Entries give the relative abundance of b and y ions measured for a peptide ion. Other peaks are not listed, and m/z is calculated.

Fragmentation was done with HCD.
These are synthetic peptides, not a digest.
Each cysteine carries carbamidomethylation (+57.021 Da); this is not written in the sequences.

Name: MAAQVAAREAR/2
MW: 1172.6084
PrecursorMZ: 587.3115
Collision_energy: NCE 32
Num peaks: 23
175.119 30 y1
203.085 26 b2
246.156 100 y2
274.122 13 b3
337.191 2 y6++
375.199 5 y3
386.725 4 y7++
402.181 17 b4
450.754 6 y8++
486.273 14 y9++
500.256 1 b10++
501.249 5 b5
521.791 13 y10++
531.300 1 y4
572.286 2 b6
602.337 4 y5
673.374 9 y6
772.442 6 y7
799.424 7 b8
928.467 67 b9
971.538 13 y9
999.504 18 b10
1042.575 1 y10

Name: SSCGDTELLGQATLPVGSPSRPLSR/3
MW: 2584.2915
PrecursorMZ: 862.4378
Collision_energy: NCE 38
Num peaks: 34
175.071 11 b2
175.119 34 y1
262.151 6 y2
335.102 7 b3
358.214 1 y6++
392.123 3 b4
406.741 7 y7++
450.257 5 y8++
472.288 39 y4
478.767 12 y9++
507.150 7 b5
528.301 3 y10++
576.828 71 y11++
608.198 3 b6
633.370 20 y12++
683.894 20 y13++
719.412 30 y14++
737.241 5 b7
783.442 15 y15++
811.952 100 y16++
850.325 2 b8
868.494 59 y17++
899.506 3 y8
925.036 37 y18++
956.527 5 y9
989.558 15 y19++
1040.081 22 y20++
1055.596 2 y10
1097.595 7 y21++
1126.106 19 y22++
1152.648 21 y11
1206.121 2 y23++
1265.732 4 y12
1366.780 3 y13

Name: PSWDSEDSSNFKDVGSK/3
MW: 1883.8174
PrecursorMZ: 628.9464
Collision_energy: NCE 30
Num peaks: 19
147.113 46 y1
185.092 70 b2
234.145 13 y2
291.166 24 y3
317.182 24 y6++
390.235 56 y4
447.738 11 y8++
486.198 18 b4
505.262 25 y5
534.770 18 y10++
633.357 17 y6
700.320 39 y13++
748.302 15 b13++
757.834 62 y14++
780.425 14 y7
850.874 69 y15++
894.390 100 y16++
981.500 13 y9
1399.634 11 y13

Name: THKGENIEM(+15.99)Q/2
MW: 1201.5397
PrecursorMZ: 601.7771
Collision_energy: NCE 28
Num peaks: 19
147.076 80 y1
239.114 73 b2
294.112 100 y2
367.209 15 b3
390.704 6 b7++
423.154 18 y3
424.230 4 b4
455.225 24 b8++
528.743 47 b9++
536.238 4 y4
551.253 11 y9++
553.273 18 b5
650.281 10 y5
667.316 18 b6
780.400 53 b7
836.345 6 y7
909.442 62 b8
964.440 26 y8
1056.478 25 b9

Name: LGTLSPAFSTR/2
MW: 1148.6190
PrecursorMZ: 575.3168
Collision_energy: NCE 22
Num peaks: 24
171.113 4 b2
175.119 1 y1
272.160 19 b3
276.167 1 y2
339.682 4 y6++
363.199 5 y3
383.198 4 y7++
385.245 9 b4
439.740 1 y8++
472.277 18 b5
490.264 8 y9++
510.267 5 y4
518.775 3 y10++
569.329 1 b6
581.304 3 y5
640.366 1 b7
678.357 100 y6
765.389 72 y7
787.435 1 b8
874.467 1 b9
878.473 15 y8
975.515 1 b10
979.521 4 y9
1036.542 8 y10

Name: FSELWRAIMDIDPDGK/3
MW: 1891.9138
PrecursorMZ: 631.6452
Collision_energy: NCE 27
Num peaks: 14
147.113 45 y1
204.134 21 y2
235.108 31 b2
364.150 22 b3
416.214 82 y4
445.730 14 b7++
531.241 15 y5
644.325 16 y6
708.851 58 y12++
759.352 16 y7
765.393 42 y13++
829.914 100 y14++
873.430 70 y15++
890.392 47 y8

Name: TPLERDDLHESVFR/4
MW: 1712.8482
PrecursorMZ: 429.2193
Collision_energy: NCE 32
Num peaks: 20
175.119 24 y1
199.108 4 b2
322.187 25 y2
387.698 45 y6++
414.198 1 b7++
421.256 20 y3
425.214 2 y10+++
444.240 36 y7++
468.229 13 y11+++
501.754 2 y8++
505.923 44 y12+++
508.288 85 y4
538.274 45 y13+++
559.267 2 y9++
637.330 100 y5
701.839 8 y11++
758.381 20 y12++
774.389 12 y6
827.389 2 b7
887.473 2 y7